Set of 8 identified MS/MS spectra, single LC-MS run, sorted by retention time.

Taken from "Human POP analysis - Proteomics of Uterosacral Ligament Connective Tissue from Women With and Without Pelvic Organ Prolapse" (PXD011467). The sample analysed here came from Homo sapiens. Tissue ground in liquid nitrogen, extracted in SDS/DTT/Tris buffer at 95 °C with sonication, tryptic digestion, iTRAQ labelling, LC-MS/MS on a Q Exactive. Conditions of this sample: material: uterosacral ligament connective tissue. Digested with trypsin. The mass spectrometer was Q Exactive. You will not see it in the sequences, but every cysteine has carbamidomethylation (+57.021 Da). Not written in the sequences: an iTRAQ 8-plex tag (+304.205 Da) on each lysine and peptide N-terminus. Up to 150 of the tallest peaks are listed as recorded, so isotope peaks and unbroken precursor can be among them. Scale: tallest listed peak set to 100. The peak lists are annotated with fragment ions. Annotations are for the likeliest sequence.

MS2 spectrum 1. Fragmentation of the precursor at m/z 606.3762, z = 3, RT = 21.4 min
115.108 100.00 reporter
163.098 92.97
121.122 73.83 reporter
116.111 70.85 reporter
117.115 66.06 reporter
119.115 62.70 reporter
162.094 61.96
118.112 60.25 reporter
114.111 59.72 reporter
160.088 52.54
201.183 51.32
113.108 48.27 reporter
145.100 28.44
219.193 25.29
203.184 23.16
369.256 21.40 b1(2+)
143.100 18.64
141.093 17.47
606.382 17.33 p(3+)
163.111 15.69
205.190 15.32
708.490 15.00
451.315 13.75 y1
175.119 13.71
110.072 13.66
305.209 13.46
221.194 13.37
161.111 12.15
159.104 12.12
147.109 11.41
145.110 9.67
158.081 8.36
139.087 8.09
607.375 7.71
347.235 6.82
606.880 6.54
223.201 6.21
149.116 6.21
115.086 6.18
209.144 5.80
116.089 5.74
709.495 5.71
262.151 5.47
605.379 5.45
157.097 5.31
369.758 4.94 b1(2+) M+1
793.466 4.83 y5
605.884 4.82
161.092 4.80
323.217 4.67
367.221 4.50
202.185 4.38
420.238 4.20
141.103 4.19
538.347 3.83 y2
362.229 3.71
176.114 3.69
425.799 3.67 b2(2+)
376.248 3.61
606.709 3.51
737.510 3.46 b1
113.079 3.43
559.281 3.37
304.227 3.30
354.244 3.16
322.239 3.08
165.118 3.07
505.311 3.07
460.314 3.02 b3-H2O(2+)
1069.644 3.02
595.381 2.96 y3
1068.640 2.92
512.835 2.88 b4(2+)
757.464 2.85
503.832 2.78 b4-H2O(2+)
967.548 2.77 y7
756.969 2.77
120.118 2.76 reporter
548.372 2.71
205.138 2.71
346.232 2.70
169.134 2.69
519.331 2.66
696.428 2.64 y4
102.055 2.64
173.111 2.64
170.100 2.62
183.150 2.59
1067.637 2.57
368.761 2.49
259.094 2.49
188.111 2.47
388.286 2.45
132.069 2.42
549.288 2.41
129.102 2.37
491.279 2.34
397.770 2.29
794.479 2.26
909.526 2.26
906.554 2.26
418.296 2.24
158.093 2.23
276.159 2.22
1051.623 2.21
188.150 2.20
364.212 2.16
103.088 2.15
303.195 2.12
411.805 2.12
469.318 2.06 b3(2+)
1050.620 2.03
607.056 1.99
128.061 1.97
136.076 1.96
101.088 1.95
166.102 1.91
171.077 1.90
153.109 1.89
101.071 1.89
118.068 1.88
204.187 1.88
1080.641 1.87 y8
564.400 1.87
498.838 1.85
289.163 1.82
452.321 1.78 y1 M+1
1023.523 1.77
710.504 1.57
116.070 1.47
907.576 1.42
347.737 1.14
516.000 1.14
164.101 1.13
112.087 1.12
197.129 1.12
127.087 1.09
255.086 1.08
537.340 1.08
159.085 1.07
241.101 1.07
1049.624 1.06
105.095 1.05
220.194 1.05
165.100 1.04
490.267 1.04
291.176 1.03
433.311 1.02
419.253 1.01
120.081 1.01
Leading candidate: KISSPTGSK (confidence 90%)
Precursor error: -6.5 ppm | Intensity explained: 44% | Bonds covered: 8 of 8 | Measured neutral mass: 1816.107 Da

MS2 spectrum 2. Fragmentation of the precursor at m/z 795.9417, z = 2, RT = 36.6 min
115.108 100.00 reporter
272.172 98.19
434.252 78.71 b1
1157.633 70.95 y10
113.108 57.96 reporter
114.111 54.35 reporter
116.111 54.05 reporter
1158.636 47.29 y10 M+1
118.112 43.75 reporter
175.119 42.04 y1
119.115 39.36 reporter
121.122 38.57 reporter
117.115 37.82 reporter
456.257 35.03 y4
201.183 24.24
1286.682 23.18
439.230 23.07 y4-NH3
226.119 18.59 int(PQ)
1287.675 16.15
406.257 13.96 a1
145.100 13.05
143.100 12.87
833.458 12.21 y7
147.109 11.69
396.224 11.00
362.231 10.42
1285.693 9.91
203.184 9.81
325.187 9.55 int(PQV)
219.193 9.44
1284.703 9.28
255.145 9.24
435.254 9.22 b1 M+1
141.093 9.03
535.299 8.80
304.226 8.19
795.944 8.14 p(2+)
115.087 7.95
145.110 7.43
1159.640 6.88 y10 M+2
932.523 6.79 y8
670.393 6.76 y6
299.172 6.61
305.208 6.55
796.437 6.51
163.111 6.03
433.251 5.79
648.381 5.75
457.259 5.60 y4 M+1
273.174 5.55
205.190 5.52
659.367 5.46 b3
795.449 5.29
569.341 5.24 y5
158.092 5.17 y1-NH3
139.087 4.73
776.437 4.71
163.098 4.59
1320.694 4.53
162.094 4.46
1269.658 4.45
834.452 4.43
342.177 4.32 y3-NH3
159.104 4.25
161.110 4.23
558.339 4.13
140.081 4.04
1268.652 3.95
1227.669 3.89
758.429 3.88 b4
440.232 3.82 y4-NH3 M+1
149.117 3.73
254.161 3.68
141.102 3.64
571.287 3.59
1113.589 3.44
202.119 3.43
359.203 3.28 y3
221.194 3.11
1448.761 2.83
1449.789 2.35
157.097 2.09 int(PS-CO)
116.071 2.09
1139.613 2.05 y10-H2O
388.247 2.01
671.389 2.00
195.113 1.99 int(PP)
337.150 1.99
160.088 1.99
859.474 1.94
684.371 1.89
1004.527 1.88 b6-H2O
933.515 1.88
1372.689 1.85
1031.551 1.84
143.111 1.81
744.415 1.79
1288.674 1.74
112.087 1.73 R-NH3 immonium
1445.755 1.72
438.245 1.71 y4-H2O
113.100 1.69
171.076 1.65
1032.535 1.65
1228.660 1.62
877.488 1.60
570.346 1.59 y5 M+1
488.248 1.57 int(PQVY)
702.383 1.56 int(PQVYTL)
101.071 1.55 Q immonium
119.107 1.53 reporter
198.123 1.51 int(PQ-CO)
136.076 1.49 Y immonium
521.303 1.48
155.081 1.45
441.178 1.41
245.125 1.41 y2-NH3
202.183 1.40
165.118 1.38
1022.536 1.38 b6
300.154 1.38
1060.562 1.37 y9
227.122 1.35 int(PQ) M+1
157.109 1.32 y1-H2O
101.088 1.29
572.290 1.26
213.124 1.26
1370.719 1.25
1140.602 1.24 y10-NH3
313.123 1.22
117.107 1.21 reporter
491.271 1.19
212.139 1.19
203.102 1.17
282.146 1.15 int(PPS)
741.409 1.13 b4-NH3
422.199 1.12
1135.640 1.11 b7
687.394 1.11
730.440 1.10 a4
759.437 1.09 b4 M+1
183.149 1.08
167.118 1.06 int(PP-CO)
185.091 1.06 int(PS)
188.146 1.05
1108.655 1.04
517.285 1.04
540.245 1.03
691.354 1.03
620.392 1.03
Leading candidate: EPQVYTLPPSR (confidence 98%)
Precursor error: -2.0 ppm | Intensity explained: 63% | Bonds covered: 9 of 10 | Measured neutral mass: 1589.869 Da

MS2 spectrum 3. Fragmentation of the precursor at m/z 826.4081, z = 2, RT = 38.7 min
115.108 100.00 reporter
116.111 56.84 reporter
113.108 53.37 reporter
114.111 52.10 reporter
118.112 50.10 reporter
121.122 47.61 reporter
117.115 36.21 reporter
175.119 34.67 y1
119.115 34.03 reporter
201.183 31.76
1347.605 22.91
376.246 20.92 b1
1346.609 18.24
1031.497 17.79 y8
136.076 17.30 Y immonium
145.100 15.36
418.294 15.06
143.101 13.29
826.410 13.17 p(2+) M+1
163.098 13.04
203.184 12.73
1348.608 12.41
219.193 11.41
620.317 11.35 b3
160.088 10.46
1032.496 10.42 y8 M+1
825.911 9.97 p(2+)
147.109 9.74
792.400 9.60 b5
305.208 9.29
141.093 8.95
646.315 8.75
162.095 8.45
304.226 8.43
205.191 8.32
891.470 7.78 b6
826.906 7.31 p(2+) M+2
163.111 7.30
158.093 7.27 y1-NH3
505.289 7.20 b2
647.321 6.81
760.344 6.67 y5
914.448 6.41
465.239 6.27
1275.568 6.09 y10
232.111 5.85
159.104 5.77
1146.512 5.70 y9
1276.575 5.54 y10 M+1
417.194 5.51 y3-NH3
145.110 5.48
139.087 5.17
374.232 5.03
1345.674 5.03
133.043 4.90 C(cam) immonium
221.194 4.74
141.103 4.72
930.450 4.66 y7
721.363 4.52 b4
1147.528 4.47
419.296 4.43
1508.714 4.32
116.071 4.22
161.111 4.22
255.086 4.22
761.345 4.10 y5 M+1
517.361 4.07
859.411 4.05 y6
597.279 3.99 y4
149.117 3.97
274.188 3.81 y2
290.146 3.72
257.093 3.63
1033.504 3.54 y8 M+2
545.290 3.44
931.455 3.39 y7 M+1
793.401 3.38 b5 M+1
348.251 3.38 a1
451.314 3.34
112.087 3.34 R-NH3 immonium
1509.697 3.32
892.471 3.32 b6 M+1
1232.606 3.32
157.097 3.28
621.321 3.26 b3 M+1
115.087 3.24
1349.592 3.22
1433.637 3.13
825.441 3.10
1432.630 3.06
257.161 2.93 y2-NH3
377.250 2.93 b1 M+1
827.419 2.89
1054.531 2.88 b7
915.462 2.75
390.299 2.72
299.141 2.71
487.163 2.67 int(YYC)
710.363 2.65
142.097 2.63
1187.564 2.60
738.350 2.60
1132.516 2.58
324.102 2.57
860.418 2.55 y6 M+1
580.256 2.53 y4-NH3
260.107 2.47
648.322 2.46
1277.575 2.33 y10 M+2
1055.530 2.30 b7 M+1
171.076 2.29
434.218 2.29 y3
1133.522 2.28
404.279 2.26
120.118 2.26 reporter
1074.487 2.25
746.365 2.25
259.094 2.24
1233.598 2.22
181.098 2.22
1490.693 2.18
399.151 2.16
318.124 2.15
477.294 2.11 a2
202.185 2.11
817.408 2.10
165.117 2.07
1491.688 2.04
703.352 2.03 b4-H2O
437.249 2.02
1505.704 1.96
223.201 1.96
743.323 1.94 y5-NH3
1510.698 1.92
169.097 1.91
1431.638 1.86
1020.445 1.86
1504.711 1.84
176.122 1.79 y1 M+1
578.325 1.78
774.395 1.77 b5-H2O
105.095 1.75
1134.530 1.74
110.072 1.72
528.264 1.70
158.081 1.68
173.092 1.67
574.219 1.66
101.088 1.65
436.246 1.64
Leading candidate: AEDTAVYYCVR as its M+1 isotope (confidence 90%)
Intensity explained: 60% | Bonds covered: 10 of 10 | Measured neutral mass: 1650.802 Da (M+1 peak)

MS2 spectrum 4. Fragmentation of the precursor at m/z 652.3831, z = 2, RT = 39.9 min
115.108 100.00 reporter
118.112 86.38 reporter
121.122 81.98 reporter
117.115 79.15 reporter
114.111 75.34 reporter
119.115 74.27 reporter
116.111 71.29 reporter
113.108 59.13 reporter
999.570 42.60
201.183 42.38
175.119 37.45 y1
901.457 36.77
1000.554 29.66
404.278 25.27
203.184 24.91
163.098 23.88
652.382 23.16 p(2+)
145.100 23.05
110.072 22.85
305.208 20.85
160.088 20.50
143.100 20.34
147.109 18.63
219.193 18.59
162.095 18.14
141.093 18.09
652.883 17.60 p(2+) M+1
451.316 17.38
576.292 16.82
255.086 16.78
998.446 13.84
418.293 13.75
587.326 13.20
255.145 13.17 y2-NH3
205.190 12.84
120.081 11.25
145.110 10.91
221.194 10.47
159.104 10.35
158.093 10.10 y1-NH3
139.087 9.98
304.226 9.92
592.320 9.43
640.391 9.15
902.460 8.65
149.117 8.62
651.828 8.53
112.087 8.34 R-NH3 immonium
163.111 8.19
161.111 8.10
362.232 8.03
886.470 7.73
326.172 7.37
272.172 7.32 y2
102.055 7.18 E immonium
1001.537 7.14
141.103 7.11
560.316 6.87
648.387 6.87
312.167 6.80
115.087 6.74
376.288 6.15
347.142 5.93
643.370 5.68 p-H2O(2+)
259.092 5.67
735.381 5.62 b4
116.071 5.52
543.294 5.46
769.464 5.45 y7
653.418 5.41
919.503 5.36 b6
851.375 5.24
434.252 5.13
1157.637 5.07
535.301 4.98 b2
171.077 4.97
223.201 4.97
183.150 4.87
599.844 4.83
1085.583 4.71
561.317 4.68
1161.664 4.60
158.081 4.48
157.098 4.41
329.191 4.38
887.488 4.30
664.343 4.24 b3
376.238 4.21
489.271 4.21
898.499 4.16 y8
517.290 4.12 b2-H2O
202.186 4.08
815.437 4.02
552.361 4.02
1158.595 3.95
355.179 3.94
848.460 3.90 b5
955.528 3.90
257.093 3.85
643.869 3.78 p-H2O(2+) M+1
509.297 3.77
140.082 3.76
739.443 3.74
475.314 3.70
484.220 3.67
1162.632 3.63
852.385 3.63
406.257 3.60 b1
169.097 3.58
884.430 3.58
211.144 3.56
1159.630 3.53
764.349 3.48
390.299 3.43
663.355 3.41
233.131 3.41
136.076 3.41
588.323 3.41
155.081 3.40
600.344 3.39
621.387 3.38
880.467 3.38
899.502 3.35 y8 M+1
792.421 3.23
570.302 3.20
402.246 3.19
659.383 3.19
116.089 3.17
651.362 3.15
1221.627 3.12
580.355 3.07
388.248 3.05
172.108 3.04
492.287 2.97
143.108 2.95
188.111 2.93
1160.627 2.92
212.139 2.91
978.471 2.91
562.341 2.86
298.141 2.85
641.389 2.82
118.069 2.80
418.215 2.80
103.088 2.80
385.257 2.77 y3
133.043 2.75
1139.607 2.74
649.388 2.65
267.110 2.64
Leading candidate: TEEALALPR (confidence 90%)
Precursor error: +5.1 ppm | Intensity explained: 45% | Bonds covered: 8 of 8 | Measured neutral mass: 1302.752 Da

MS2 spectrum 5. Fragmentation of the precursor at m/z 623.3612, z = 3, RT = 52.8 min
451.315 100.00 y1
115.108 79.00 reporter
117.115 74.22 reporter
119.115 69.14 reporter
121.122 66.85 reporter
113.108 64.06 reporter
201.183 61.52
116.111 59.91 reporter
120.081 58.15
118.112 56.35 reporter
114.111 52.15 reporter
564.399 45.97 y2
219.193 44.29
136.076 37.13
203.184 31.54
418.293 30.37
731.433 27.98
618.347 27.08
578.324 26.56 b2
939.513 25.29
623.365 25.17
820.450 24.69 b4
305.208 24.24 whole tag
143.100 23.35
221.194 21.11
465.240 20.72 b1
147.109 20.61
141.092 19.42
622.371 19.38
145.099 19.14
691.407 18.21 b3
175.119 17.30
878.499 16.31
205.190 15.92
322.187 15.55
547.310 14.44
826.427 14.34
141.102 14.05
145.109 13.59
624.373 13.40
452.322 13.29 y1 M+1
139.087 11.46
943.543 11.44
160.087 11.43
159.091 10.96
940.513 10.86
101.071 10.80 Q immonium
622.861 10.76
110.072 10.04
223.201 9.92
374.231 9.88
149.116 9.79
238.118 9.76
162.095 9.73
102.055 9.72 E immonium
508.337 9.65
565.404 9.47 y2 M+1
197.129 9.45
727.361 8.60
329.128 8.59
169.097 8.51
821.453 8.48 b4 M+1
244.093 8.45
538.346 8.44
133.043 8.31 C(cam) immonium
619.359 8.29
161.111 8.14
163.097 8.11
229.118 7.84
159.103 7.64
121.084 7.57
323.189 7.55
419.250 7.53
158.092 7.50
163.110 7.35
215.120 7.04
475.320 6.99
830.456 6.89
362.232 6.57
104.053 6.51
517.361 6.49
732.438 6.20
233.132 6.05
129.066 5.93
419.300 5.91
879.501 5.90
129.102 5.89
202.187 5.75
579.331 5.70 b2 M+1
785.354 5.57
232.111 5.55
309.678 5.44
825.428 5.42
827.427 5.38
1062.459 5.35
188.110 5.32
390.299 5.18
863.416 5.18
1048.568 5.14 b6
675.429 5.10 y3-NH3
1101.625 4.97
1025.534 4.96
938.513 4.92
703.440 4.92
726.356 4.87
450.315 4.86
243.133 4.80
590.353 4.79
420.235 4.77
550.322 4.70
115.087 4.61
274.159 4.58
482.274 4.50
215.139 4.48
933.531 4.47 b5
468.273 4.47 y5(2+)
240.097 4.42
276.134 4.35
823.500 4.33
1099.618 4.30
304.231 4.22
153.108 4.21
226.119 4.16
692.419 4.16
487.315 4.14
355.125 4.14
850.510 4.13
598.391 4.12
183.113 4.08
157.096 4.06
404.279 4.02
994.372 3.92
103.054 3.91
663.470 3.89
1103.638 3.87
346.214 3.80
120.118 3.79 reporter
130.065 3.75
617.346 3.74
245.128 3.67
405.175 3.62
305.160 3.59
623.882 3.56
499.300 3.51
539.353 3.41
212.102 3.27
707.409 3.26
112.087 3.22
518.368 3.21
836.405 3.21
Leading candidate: CLLELDQQIK (confidence 99%)
Precursor error: -4.3 ppm | Intensity explained: 42% | Bonds covered: 8 of 9 | Measured neutral mass: 1867.062 Da

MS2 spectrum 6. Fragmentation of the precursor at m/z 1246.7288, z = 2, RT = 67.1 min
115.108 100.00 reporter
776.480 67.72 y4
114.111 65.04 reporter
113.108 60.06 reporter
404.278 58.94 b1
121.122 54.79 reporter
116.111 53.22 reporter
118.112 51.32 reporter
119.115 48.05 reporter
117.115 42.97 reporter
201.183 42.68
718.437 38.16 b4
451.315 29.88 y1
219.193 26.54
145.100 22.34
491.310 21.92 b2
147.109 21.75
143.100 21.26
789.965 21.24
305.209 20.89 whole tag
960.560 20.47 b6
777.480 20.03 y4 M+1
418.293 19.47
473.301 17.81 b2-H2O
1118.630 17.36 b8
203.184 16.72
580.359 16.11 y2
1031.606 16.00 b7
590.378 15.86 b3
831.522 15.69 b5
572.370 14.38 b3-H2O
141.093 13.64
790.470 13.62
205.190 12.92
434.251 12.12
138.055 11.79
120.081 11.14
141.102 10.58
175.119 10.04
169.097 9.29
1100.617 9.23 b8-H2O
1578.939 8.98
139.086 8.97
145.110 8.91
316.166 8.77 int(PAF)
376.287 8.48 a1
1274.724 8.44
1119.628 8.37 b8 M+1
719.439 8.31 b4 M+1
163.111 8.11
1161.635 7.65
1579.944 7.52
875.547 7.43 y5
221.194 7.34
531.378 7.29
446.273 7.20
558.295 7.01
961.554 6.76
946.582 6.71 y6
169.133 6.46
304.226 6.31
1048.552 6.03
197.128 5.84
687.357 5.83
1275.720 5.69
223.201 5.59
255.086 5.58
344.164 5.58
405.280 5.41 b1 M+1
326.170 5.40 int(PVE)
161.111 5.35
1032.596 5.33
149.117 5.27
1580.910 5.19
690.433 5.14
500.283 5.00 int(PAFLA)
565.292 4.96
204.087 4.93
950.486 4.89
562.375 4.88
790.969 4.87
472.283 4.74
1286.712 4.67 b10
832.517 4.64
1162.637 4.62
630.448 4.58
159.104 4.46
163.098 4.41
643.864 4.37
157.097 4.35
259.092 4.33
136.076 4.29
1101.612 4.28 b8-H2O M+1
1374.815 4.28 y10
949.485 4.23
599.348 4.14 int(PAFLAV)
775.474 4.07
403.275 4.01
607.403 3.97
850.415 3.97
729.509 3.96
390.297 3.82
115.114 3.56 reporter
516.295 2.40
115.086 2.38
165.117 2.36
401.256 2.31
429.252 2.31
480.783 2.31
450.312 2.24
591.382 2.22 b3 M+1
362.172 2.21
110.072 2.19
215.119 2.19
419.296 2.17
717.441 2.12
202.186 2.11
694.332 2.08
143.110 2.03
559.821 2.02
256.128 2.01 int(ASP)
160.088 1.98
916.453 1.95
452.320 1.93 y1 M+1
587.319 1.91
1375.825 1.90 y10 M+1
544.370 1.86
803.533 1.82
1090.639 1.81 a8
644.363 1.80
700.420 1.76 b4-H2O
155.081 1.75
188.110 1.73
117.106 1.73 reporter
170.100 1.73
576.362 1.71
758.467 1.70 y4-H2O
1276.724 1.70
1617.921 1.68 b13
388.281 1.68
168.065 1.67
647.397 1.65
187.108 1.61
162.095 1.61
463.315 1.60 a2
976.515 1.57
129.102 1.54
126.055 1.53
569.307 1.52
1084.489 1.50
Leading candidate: VSVQLEASPAFLAVPVEK (confidence 99%)
Precursor error: -3.2 ppm | Intensity explained: 61% | Bonds covered: 14 of 17 | Measured neutral mass: 2491.443 Da

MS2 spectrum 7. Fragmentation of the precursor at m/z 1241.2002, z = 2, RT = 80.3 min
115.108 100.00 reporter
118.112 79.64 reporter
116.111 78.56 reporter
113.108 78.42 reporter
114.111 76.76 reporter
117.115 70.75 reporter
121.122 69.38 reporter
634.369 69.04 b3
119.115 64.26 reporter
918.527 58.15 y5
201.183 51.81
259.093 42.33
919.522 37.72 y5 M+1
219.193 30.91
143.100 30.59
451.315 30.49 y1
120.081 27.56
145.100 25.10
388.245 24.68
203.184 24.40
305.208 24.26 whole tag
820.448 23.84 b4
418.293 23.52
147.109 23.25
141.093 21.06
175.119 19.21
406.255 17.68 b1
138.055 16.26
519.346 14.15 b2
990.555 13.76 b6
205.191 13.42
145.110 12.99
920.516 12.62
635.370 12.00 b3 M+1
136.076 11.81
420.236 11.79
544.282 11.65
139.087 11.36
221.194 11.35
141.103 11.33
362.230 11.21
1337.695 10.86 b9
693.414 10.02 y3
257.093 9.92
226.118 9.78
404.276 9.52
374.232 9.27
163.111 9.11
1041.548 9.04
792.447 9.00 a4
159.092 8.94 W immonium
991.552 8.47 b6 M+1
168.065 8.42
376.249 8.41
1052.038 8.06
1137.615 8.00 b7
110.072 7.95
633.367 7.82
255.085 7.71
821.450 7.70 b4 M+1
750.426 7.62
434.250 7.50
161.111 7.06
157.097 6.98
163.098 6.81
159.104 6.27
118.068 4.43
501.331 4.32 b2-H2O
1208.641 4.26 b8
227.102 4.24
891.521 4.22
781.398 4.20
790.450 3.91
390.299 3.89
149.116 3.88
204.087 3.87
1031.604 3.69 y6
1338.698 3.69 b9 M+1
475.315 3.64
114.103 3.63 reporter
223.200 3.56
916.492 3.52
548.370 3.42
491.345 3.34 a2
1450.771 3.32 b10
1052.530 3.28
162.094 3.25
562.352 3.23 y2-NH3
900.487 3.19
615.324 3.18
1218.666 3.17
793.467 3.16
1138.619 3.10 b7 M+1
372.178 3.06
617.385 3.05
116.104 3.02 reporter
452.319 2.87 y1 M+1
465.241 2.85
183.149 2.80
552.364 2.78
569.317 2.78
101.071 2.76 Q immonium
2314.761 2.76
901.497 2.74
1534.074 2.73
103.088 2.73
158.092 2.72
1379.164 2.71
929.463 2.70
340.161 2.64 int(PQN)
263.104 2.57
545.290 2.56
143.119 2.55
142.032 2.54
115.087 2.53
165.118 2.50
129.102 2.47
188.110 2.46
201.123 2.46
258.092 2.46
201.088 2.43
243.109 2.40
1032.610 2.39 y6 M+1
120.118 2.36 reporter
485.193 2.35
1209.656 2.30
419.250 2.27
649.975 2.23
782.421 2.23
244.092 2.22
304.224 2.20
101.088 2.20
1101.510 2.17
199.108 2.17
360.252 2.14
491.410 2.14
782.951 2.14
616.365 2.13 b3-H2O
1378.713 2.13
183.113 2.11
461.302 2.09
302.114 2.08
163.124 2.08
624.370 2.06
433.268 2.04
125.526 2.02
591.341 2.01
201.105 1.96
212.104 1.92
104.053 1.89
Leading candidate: TIDWVAFAEIIPQNQK (confidence 99%)
Precursor error: -1.2 ppm | Intensity explained: 56% | Bonds covered: 12 of 15 | Measured neutral mass: 2480.386 Da

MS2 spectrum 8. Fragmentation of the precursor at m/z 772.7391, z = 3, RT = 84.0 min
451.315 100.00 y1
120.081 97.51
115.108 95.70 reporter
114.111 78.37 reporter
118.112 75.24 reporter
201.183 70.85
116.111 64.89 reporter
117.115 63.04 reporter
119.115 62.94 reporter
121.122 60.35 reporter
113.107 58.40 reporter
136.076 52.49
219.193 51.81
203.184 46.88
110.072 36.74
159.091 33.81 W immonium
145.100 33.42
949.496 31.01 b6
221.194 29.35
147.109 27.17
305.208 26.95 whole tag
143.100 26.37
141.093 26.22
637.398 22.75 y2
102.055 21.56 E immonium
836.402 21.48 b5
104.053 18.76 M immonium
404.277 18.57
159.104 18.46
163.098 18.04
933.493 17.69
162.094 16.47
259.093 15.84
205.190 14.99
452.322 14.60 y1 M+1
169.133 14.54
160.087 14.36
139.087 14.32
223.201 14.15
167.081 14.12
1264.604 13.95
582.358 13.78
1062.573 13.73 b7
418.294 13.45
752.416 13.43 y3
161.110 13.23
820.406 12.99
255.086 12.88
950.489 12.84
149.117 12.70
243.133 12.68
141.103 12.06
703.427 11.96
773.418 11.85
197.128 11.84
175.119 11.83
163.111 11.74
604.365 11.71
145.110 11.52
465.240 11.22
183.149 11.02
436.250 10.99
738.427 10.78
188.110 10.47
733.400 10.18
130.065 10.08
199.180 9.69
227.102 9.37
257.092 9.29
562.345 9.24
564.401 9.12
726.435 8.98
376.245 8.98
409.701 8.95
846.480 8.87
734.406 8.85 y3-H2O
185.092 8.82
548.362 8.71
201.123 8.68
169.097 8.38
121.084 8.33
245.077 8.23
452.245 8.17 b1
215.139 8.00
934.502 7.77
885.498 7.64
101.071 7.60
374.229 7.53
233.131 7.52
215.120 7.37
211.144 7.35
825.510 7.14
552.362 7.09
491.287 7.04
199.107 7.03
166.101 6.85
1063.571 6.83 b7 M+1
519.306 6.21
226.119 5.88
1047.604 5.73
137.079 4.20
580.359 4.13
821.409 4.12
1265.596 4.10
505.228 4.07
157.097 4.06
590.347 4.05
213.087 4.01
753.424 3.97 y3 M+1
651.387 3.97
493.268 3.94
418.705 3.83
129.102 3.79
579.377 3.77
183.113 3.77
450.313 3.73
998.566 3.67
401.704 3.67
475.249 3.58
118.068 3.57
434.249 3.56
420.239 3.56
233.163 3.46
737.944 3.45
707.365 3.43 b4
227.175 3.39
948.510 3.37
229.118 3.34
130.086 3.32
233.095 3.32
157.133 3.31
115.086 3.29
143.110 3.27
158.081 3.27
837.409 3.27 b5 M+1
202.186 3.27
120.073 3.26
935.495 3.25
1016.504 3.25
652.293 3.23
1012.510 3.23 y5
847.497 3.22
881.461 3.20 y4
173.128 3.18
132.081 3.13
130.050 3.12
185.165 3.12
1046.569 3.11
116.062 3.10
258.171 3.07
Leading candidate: M[Oxidation]GPTELLIEMEDWK (confidence 98%)
Precursor error: -2.1 ppm | Intensity explained: 40% | Bonds covered: 10 of 13 | Measured neutral mass: 2315.195 Da